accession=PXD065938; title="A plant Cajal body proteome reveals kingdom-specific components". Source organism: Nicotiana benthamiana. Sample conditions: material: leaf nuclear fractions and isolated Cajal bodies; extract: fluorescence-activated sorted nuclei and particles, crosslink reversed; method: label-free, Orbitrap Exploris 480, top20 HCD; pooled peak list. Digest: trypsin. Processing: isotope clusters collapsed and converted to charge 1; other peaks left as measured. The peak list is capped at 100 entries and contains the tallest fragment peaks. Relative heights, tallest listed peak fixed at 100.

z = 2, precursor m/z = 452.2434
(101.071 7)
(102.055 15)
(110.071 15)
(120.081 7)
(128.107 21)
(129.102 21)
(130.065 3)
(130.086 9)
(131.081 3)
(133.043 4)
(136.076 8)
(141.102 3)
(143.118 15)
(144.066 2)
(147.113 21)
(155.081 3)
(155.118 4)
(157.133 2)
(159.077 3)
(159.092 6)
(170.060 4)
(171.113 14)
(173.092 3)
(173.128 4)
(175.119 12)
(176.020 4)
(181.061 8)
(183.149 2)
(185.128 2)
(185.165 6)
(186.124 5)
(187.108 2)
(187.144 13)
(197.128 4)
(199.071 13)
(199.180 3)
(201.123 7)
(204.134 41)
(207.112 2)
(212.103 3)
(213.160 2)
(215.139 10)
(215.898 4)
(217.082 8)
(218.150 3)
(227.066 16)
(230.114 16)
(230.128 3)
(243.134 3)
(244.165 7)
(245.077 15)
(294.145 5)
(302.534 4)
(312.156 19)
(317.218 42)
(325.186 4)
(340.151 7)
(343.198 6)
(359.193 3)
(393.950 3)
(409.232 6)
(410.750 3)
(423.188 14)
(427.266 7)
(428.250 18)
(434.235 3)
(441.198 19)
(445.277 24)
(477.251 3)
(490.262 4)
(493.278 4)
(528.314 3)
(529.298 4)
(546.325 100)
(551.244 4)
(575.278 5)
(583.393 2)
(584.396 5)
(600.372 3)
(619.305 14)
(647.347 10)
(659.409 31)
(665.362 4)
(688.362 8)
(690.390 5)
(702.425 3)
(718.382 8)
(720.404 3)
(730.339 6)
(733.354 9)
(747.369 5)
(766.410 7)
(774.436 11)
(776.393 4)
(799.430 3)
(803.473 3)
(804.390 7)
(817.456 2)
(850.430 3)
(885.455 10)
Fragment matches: imm Q at 101.071 | a1 at 102.055 | y1-H2O at 129.102 | y1-NH3 at 130.086 | int LG-CO at 143.118 | y1 at 147.113 | int LG at 171.113 | y2-H2O at 186.124 | y2-NH3 at 187.108 | int IT-CO at 187.144 | int IT-H2O at 197.128 | y2 at 204.134 | int TQ-H2O at 212.103 | int IT at 215.139 | a2 at 217.082 | b2-H2O at 227.066 | int TQ at 230.114 | b2 at 245.077 | y3 at 317.218 | int ITQ-H2O at 325.186 | b3-H2O at 340.151 | int ITQ at 343.198 | y4-H2O at 427.266 | y4-NH3 at 428.250 | b4-H2O at 441.198 | y4 at 445.277 | y5-H2O at 528.314 | y5-NH3 at 529.298 | y5 at 546.325 | y6 at 659.409 | y7 at 774.436
Sequences that fit: {"EDITQLGK": "99%"}
Mods: none
Formula: C38H66N10O15
Monoisotopic mass: 902.4709 Da
Mass error: +1.5 ppm
Cleavages seen: 7 of 7
Neutral mass: 902.472 Da
Order not shown by the fragments: none